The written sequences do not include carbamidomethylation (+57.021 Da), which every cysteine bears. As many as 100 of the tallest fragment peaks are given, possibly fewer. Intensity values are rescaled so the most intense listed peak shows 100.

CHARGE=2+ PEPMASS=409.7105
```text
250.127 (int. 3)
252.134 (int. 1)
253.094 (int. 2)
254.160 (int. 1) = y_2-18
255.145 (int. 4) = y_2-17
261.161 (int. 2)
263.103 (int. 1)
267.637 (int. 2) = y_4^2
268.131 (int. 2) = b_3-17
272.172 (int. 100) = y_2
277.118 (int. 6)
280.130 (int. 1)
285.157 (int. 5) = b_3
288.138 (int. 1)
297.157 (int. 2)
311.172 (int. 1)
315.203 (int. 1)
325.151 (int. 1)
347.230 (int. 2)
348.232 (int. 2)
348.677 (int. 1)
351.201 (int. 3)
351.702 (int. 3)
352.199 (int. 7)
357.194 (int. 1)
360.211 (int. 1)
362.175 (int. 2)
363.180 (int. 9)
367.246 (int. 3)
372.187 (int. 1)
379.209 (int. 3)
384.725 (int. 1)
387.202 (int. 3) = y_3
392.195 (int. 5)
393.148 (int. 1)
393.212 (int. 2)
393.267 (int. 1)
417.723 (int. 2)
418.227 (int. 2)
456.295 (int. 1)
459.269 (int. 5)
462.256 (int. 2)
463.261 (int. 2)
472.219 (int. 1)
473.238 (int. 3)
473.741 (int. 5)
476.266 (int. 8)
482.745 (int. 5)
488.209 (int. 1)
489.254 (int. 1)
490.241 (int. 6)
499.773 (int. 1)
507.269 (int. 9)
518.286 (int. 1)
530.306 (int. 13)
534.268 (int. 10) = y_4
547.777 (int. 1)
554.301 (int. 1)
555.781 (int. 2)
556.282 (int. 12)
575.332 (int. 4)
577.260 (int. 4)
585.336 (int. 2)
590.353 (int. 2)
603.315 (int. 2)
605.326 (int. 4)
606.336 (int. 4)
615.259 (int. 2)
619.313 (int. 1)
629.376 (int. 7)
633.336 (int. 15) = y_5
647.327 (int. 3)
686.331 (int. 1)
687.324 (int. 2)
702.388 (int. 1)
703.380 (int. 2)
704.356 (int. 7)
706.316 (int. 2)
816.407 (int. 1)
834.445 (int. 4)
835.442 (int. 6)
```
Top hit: GQVFDPR (90%)
Modified residues: none
Calculated monoisotopic mass: 817.4083 Da
Precursor mass error: -2.2 ppm
Share of listed intensity explained: 39%
Bonds covered: 4 of 6
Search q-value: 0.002
Protein: Protein GrpE (grpE, P95333)
Organism: Myxococcus xanthus
Precursor neutral mass: 817.406 Da
Residues the ladder does not order: G1-Q2, P6-R7

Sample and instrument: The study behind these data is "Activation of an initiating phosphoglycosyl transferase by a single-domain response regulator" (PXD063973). The sample was prepared from Myxococcus xanthus DK 1622. Recorded for this sample: strain: DK1622 background; material: cells. Proteins were digested with trypsin. These are HCD spectra acquired on Orbitrap Exploris 480.